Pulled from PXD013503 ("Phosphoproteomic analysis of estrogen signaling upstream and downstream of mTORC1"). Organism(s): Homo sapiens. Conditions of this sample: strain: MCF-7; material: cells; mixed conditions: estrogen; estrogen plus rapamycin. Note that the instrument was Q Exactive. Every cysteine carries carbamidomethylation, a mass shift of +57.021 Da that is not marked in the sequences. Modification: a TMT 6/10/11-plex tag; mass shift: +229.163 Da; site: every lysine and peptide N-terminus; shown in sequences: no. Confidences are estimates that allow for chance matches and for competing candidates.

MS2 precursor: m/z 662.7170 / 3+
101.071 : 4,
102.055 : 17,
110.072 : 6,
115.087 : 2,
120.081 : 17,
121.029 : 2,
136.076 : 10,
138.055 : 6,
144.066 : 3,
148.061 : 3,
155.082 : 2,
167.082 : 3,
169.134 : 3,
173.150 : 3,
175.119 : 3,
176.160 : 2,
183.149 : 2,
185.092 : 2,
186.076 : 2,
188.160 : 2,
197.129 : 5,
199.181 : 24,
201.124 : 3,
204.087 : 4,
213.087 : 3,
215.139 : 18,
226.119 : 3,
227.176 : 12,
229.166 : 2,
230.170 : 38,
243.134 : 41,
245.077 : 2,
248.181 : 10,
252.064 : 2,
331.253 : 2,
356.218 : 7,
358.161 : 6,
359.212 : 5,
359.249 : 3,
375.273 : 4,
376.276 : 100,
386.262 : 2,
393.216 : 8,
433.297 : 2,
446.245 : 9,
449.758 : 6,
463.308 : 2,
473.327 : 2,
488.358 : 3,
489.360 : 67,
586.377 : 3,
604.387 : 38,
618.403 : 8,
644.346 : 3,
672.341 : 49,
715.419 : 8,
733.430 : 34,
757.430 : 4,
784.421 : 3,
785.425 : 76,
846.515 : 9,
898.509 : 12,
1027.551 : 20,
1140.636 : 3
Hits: {"ESPELLELIEDLK": "99%"}
Modifications: only the fixed ones
Matched intensity: 81%
Backbone bonds with an ion: 11 of 12
Taxon: Homo sapiens
Measured neutral mass: 1985.129 Da
Fragment ions: y1 = 376.276 | y2 = 489.360 | y3 = 604.387 | y4 = 733.430 | y5 = 846.515 | b1 = 359.212 | b2 = 446.245 | b4 = 672.341 | b5 = 785.425 | b6 = 898.509 | b7 = 1027.551 | b8 = 1140.636 | y1-NH3 = 359.249 | y3-H2O = 586.377 | y4-H2O = 715.419 | a4 = 644.346 | a5 = 757.430 | int SP-H2O = 167.082 | int SP = 185.092 | int LL-CO = 199.181 | int EL-CO = 215.139 | int LL = 227.176 | int EL = 243.134 | int ED = 245.077 | int ELL = 356.218 | int IED = 358.161 | imm(E) = 102.055 | intact tag = 230.170